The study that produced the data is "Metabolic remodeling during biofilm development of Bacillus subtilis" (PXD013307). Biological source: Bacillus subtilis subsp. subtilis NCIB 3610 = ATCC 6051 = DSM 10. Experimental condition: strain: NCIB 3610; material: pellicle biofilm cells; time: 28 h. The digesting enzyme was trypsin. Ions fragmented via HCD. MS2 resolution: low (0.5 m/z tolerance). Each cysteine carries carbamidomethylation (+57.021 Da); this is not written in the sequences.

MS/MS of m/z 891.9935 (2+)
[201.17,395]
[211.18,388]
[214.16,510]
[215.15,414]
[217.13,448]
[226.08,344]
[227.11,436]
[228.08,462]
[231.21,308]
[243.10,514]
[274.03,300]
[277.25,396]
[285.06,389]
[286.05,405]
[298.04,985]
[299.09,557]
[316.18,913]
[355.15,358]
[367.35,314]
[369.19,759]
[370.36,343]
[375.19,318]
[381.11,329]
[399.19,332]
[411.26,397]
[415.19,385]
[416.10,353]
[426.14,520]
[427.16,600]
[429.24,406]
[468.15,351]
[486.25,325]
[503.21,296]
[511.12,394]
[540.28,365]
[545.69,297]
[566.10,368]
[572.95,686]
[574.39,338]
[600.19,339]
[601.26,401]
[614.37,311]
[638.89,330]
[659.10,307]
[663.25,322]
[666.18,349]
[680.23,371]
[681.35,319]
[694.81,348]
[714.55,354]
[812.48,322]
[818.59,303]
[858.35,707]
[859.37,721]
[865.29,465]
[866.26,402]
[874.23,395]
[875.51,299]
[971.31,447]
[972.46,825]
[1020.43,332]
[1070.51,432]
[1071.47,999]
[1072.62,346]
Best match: DTVVQGIVLGEVFGPPR
Estimated confidence: 99%
PTMs: none
Calculated mass: 1781.9676 Da
Mass error: +2.7 ppm
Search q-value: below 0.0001
From protein: Membrane protein YqfB (yqfB, P54467)
Species: Bacillus subtilis
Precursor neutral mass: 1781.972 Da
Fragment ions:
[201.17,395] [?]
[211.18,388] [?]
[214.16,510] [?]
[215.15,414] [?]
[217.13,448] [b2]
[226.08,344] [?]
[227.11,436] [?]
[228.08,462] [?]
[231.21,308] [?]
[243.10,514] [?]
[274.03,300] [?]
[277.25,396] [?]
[285.06,389] [?]
[286.05,405] [?]
[298.04,985] [b3-H2O]
[299.09,557] [?]
[316.18,913] [b3]
[355.15,358] [?]
[367.35,314] [?]
[369.19,759] [y3]
[370.36,343] [?]
[375.19,318] [?]
[381.11,329] [?]
[399.19,332] [?]
[411.26,397] [?]
[415.19,385] [b4]
[416.10,353] [?]
[426.14,520] [y4]
[427.16,600] [?]
[429.24,406] [?]
[468.15,351] [?]
[486.25,325] [y9++]
[503.21,296] [?]
[511.12,394] [?]
[540.28,365] [?]
[545.69,297] [?]
[566.10,368] [?]
[572.95,686] [?]
[574.39,338] [?]
[600.19,339] [b6]
[601.26,401] [?]
[614.37,311] [?]
[638.89,330] [?]
[659.10,307] [?]
[663.25,322] [?]
[666.18,349] [?]
[680.23,371] [?]
[681.35,319] [?]
[694.81,348] [?]
[714.55,354] [?]
[812.48,322] [b8]
[818.59,303] [?]
[858.35,707] [y8]
[859.37,721] [?]
[865.29,465] [?]
[866.26,402] [?]
[874.23,395] [?]
[875.51,299] [?]
[971.31,447] [y9]
[972.46,825] [?]
[1020.43,332] [?]
[1070.51,432] [y10]
[1071.47,999] [?]
[1072.62,346] [?]